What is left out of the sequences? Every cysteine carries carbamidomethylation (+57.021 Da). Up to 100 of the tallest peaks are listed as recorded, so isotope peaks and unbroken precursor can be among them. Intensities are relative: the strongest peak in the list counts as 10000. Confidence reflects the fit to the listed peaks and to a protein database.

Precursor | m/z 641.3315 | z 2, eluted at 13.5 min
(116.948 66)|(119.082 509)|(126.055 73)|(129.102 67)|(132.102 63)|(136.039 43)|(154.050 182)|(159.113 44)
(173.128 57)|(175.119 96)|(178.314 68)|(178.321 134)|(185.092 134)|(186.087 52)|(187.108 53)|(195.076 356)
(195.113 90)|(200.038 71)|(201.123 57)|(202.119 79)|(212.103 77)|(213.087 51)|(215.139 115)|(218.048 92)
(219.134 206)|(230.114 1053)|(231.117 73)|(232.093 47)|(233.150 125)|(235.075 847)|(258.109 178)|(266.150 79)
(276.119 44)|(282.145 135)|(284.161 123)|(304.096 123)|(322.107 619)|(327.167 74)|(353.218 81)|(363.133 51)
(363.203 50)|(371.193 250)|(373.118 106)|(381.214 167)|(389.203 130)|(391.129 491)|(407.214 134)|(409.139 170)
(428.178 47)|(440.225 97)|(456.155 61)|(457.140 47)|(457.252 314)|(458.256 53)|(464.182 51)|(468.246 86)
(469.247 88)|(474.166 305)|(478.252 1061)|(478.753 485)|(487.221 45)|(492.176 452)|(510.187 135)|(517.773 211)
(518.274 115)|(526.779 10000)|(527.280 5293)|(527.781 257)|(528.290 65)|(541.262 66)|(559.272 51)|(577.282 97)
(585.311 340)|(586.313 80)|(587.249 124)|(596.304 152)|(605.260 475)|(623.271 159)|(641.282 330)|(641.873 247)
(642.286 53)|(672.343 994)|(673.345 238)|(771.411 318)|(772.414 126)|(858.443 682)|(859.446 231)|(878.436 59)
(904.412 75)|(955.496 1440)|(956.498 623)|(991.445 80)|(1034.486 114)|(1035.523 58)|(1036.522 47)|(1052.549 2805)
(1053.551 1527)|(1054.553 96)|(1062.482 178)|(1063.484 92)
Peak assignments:
175.119: y1
457.252: y4
528.290: y5
585.311: y6
672.343: y7
771.411: y8
858.443: y9
955.496: y10
478.252: y10 2+
1052.549: y11
526.779: y11 2+
230.114: b2
327.167: b3
440.225: y4-NH3
469.247: y10-H2O 2+
1035.523: y11-NH3
517.773: y11-H2O 2+
212.103: b2-H2O
213.087: b2-NH3
202.119: a2
159.113: int SV-CO
185.092: int PS
186.087: int GQ
187.108: int SV
195.113: int PP
266.150: int PSV-H2O
282.145: int PPS
284.161: int PSV
371.193: int PSVS
381.214: int PPSV
468.246: int PPSVS
231.117: b2 iso1
458.256: y4 iso1
478.753: y10 2+ iso1
518.274: y11-H2O 2+ iso1
527.280: y11 2+ iso1
527.781: y11 2+ iso2
586.313: y6 iso1
673.345: y7 iso1
772.414: y8 iso1
859.446: y9 iso1
956.498: y10 iso1
1036.522: y11-NH3 iso1
1053.551: y11 iso1
1054.553: y11 iso2
Suggested sequence: TQPPSVSGAPGQR
Confidence in the match: near certain
Other possibilities: none
Mods: none
Molecular formula: C53H88N18O19
Calculated monoisotopic mass: 1280.6473 Da
Share of listed intensity explained: 77%
Cleavages seen: 9 of 12
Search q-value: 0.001
Precursor neutral mass: 1280.648 Da
Stretches of unproven order: T1-Q2, P10-Q12

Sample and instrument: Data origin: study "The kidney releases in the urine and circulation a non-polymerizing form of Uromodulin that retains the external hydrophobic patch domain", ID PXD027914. The biological source of the sample is Homo sapiens. Experimental condition: method: Orbitrap Fusion Lumos, chymotrypsin digest, EThcD. Digested with chymotrypsin. Fragmented using HCD.